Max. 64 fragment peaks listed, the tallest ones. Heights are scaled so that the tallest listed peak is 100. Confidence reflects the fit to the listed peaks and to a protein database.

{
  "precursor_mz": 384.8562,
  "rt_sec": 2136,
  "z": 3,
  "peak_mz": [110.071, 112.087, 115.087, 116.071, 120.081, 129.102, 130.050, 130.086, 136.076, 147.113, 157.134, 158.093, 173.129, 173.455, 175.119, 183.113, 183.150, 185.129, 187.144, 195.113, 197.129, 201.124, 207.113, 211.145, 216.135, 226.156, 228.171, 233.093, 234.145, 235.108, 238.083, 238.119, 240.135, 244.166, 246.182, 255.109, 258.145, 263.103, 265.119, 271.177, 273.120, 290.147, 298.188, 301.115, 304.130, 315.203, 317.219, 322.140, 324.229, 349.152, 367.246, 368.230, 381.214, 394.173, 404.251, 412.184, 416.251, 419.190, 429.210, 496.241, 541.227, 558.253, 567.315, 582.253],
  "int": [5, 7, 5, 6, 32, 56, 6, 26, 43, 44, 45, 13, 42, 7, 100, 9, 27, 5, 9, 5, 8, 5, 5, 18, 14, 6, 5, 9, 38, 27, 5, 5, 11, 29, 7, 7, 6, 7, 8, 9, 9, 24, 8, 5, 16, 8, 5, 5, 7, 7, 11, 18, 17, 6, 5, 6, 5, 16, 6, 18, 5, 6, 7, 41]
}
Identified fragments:
  147.11 y1
  234.15 y2
  381.21 y3
  496.24 y4
  258.15 b2
  429.21 b4
  558.25 b5
  129.10 y1-H2O
  130.09 y1-NH3
  216.14 y2-H2O
  240.14 b2-H2O
  412.18 b4-NH3
  541.23 b5-NH3
  301.12 internal ENG
  120.08 imm F
Proposed sequence: KENGEVDFSK [0.99]
Mods: none
Chemical formula: C49H77N13O19
Monoisotopic mass: 1151.5459 Da
Precursor mass error: +0.8 ppm
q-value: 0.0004
Protein match: Asparagine--tRNA ligase (asnS, Q8RH70)
Organism: Fusobacterium nucleatum
Observed mass: 1151.547 Da
Order not shown by the fragments: K1-E2, N3-G4

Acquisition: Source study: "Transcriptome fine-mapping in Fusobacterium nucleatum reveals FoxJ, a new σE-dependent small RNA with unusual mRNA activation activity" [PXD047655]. Derived from Fusobacterium nucleatum subsp. nucleatum ATCC 23726. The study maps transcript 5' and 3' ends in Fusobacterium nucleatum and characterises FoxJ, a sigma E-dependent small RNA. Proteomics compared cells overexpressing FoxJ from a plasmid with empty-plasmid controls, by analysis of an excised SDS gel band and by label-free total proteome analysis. Conditions of this sample: strain: ATCC 23726; material: cells; genome: NZ_CP028109.1. Digestion was done with trypsin. The fragmentation method was HCD, and the measurements were made on Orbitrap Fusion.